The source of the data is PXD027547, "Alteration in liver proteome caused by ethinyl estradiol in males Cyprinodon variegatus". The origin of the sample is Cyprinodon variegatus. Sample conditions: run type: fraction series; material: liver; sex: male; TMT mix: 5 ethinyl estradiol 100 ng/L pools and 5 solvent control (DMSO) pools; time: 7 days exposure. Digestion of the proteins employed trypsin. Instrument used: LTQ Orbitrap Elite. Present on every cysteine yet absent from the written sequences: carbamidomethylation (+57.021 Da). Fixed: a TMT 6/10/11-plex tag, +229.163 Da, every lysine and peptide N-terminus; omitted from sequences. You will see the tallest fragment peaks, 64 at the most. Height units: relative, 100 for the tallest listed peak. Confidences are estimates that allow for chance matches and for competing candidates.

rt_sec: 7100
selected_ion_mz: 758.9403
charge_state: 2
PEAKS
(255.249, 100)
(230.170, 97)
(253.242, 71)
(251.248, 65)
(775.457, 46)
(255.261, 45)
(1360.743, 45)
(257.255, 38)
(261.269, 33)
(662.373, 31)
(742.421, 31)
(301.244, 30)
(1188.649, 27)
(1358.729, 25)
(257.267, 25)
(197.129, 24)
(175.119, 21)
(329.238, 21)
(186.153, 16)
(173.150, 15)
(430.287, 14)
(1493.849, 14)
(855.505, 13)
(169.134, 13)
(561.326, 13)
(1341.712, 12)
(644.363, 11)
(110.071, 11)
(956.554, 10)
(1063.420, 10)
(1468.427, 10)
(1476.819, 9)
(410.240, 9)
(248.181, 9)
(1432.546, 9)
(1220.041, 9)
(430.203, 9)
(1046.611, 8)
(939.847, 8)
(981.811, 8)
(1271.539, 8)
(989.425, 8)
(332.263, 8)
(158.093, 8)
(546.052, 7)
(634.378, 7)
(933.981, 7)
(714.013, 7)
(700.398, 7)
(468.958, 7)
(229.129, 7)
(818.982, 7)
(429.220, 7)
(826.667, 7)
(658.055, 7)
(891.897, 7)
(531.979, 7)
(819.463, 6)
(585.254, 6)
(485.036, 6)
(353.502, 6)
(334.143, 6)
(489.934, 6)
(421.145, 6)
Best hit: VTMTLPVVNSAR
Confidence in the match: 99%
Modifications: only the fixed ones
Chemical formula: C63[13C]4H118N17[15N]O19S
Precursor error: +1.0 ppm
Bonds covered: 6 of 11
Observed mass: 1515.866 Da
Residues whose order the peaks leave open: P6-A11
Peak labels:
- y1-NH3, 158.093
- y1, 175.119
- y2-NH3, 229.129
- cleaved tag, 230.170
- a1, 301.244
- b1, 329.238
- internal-TMT, 334.143
- internal-PVVN, 410.240
- y4-H2O, 429.220
- y4-NH3, 430.203
- b2, 430.287
- b3, 561.326
- a4, 634.378
- b4-H2O, 644.363
- b4, 662.373
- y7, 742.421
- b5, 775.457
- y8, 855.505
- y9, 956.554
- y11, 1188.649